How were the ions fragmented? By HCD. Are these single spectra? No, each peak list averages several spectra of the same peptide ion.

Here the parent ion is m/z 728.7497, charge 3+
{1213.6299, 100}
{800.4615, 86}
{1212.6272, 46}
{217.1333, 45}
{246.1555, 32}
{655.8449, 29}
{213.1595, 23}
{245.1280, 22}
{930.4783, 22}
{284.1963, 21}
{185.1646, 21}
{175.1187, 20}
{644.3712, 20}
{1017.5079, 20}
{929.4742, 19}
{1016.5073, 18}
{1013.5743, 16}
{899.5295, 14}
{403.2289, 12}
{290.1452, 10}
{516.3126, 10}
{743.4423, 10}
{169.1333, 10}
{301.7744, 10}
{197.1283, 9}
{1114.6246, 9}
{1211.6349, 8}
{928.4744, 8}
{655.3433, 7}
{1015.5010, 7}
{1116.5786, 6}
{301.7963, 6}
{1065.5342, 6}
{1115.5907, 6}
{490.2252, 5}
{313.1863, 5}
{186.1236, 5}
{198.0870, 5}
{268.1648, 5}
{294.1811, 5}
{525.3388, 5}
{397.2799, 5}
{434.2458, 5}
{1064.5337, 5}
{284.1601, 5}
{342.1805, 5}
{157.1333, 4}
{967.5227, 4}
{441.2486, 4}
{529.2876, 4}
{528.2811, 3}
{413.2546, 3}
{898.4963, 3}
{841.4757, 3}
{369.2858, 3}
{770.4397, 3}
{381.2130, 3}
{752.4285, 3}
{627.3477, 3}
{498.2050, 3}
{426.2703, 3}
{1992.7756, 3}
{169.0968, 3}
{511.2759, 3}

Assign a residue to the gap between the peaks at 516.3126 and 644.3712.
Gap 128.0586: glutamine (Q), residue mass 128.0586.

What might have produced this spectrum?
VLALQSSAAGSATKVGVQILDR
Assignment confidence: 99%

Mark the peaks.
{"y1": 175.1187, "y2": 290.1452, "y3": 403.2289, "y4": 516.3126, "y5": 644.3712, "y6": 743.4423, "y7": 800.4615, "y8": 899.5295, "b2": 213.1595, "b3": 284.1963, "b4": 397.2799, "b5": 525.3388, "b8": 770.4397, "b9": 841.4757, "b10": 898.4963, "y5-NH3": 627.3477, "b8-H2O": 752.4285, "b11-H2O": 967.5227, "a2": 185.1646, "a4": 369.2858, "int(ALQ)": 313.1863, "int(LALQ)": 426.2703}

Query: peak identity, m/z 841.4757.
The identity of the m/z 841.4757 peak is b9: the first 9 residues (VLALQSSAA), charge 1+.

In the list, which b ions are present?
b2, b3, b4, b5, b8, b9 and b10.